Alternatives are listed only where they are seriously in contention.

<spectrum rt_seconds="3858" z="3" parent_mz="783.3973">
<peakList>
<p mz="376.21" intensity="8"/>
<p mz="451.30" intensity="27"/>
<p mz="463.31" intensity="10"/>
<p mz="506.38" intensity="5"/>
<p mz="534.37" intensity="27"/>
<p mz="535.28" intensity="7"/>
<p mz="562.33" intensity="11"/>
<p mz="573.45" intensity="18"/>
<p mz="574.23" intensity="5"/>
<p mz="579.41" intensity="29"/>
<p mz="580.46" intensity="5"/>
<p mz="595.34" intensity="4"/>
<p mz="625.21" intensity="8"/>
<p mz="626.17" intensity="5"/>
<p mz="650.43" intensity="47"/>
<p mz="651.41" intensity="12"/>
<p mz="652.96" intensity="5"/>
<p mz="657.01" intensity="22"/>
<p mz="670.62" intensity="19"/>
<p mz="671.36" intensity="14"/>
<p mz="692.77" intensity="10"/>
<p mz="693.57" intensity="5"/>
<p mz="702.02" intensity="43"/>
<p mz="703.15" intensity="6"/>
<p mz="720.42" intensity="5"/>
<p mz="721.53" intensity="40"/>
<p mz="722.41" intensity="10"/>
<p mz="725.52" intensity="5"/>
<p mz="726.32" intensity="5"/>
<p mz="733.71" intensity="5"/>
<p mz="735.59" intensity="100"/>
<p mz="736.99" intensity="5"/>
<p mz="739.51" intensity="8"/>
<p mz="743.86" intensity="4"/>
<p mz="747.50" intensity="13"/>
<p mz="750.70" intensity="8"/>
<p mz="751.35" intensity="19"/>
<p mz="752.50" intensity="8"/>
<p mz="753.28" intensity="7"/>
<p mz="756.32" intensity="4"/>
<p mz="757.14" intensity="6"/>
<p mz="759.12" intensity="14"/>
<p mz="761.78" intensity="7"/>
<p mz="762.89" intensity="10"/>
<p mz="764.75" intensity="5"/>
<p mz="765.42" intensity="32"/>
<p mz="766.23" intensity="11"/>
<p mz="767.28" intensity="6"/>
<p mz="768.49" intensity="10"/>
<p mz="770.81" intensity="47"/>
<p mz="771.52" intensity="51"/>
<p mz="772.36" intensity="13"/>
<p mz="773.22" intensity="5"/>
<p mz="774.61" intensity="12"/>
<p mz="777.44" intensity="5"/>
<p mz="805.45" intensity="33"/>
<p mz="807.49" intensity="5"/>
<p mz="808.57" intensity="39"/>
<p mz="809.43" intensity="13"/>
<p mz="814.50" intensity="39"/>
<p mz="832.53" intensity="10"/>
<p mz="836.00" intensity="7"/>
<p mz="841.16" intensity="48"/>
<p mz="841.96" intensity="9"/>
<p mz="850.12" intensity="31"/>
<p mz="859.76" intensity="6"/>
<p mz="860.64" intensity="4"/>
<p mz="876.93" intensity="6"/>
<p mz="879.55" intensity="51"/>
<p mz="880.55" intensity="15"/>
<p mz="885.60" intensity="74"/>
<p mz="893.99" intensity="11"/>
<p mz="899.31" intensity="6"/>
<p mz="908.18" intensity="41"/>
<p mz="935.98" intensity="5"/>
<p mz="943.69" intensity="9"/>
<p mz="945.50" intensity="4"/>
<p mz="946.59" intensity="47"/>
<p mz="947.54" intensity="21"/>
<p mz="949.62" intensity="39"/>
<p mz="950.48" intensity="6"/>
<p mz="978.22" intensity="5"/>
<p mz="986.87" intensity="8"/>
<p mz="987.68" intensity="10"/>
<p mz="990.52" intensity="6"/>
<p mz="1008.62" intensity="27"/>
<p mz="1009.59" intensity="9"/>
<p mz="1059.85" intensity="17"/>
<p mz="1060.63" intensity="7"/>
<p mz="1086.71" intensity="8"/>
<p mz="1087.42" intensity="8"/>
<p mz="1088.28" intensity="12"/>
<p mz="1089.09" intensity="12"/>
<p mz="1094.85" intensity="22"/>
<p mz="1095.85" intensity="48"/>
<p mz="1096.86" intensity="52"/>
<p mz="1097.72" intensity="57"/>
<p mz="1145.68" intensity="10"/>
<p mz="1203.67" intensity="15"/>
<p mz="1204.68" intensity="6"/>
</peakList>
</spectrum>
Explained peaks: y1 +K(tmtpro) = 451.30 | y2 +Q = 579.41 | y3 +A = 650.43 | y4 +A = 721.53 | y5 +S = 808.57 | y6 +A = 879.55 | y7 +E = 1008.62 | y8 +H = 1145.68 | y10^2 +PC(cam) = 702.02 | y11^2 +N = 759.12 | y15^2 = 908.18 | y16^2 +A = 943.69 | b1 +(tmtpro)-A = 376.21 | b2 +S = 463.31 | b3 +A = 534.37 | b7 = 832.53 | b8 +N = 946.59 | b10 +PC(cam) = 1203.67 | b12^2 +HE = 735.59 | b13^2 +A = 770.81 | b15^2 +SA = 850.12 | b16^2 +A = 885.60 | b17^2 +Q = 949.62 | b14-H2O^2 = 805.45 | a6 = 747.50 | y8^2 or y14^3 = 573.45 | b14^2 or b7-H2O = 814.50 | b3 isotope = 535.28 | y2 isotope = 580.46 | y3 isotope = 651.41 | y4 isotope = 722.41 | y5 isotope = 809.43 | y6 isotope = 880.55 | b8 isotope = 947.54 | y7 isotope = 1009.59 | b10 isotope = 1204.68
First choice: (tmtpro)-ASAPGSGNPC(cam)HEASAAQK(tmtpro)
Conf.: near certain, 99%
PTMs: a TMTpro tag on the N-terminus, carbamidomethylation on C10 and a TMTpro tag on K18 | Molecular formula: C85[13C]14H160N26[15N]4O33S | Calculated monoisotopic mass: 2347.1836 Da | Precursor error: -5.8 ppm | Matched intensity: 57% | Cleavages seen: 13 of 17 | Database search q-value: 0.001 | Species: Homo sapiens | Neutral mass: 2347.170 Da | Cleavage: one end was not made by the enzyme | Order not shown by the fragments: P4-G7, P9-C10

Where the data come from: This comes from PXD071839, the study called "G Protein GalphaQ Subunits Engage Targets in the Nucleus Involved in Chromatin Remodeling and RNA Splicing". Material from Homo sapiens was analysed. Recorded for this sample: strain: HEK293A; material: cells; extract: streptavidin pulldown of biotinylated proteins; multiplexed conditions: Galphaq(Q209L)-TurboID, Galphaq(wild type)-TurboID, TurboID-CaaX control. Peptides were generated by digestion with trypsin. Fragmentation by CID; spectra measured on Orbitrap Fusion. Low-resolution MS/MS; allow 0.5 m/z on fragment masses.